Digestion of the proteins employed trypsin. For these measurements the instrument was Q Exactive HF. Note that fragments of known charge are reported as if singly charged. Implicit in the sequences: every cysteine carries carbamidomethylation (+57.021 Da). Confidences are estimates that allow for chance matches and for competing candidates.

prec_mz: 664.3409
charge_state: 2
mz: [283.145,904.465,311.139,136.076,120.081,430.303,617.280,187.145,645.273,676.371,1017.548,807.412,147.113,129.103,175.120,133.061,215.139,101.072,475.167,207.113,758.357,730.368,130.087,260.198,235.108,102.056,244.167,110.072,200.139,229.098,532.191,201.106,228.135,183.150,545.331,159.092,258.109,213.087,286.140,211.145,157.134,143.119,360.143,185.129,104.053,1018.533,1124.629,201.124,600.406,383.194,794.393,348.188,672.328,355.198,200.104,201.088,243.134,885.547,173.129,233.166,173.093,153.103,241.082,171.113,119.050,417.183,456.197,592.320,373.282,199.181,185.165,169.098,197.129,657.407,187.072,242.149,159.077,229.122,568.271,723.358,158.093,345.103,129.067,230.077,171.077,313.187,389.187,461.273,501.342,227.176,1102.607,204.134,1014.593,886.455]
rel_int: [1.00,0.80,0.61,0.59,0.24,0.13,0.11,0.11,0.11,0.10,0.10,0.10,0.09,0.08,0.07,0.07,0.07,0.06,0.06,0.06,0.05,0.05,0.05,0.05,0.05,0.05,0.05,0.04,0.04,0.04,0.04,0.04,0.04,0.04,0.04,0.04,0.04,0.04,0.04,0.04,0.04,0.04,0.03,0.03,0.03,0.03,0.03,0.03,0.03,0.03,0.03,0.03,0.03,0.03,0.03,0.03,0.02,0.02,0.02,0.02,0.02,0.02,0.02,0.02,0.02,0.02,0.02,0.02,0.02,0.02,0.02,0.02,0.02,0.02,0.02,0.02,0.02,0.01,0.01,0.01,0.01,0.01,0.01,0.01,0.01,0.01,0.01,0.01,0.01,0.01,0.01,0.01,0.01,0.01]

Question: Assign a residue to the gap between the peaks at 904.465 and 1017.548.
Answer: A residue mass of 113.084, that of leucine or isoleucine (L/I), matches the observed gap of 113.083.

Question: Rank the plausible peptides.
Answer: YFLPMMDGILK - very high

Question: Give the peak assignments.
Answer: 147.113 y1 | 260.198 y2 | 373.282 y3 | 430.303 y4 | 545.331 y5 | 676.371 y6 | 807.412 y7 | 904.465 y8 | 1017.548 y9 | 311.139 b2 | 129.103 y1-18 | 130.087 y1-17 | 886.455 y8-18 | 283.145 a2 | 143.119 int(GI-28) | 171.113 int(GI) | 183.150 int(LP-28) | 199.181 int(IL-28) | 211.145 int(LP) | 227.176 int(IL) | 286.140 int(DGI) | 360.143 int(PMM) | 417.183 int(MDGI) | 475.167 int(PMMD) | 532.191 int(PMMDG) | 645.273 int(PMMDGI) | 104.053 imm(M) | 120.081 imm(F) | 136.076 imm(Y)

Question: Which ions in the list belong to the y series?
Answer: y1, y2, y3, y4, y5, y6, y7, y8 and y9.